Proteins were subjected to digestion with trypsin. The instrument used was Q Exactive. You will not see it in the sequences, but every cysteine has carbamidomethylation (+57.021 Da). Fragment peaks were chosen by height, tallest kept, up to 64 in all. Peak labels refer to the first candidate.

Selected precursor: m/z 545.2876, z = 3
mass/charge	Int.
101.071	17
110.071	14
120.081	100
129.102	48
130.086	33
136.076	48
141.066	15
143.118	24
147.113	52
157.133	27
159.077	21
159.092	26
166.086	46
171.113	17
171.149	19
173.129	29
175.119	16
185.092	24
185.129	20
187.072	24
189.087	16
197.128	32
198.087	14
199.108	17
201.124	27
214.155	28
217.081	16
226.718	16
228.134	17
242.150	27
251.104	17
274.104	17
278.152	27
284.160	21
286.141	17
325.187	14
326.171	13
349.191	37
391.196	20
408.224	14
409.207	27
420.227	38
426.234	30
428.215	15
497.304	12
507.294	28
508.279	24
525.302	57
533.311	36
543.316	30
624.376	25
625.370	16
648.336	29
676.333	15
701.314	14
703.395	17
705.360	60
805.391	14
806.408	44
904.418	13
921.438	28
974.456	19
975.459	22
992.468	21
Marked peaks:
  705.360 y7
  525.302 b5-H2O
  147.113 y1
  129.102 y1-H2O
  806.408 y8
  420.227 y4
  349.191 y3
  533.311 y5
  130.086 y1-NH3
  543.316 b5
  426.234 b4-H2O
  648.336 y6
  173.129 TV-CO internal
  921.438 y9
  214.155 a2
  278.152 y2
  201.124 TV internal
  242.150 b2
  157.133 IA-CO internal
  624.376 b6-H2O
  143.118 VA-CO internal
  187.072 AD internal
  975.459 y10-NH3
  159.077 TG internal
  992.468 y10
  185.129 IA internal
  974.456 y10-H2O
  286.141 VAD internal
  101.071 a1
  171.113 VA internal
  274.104 DTG internal
  189.087 DT-CO internal
  217.081 DT internal
  141.066 TG-H2O internal
  325.187 b3-H2O
  326.171 b3-NH3
  904.418 y9-NH3
Putative peptide: QLTTVVADTGDIAAMK
Chance of being right: 0.99
Modifications: none
Calculated monoisotopic mass: 1632.8393 Da
Intensity explained: 61%
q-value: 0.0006
Precursor neutral mass: 1632.841 Da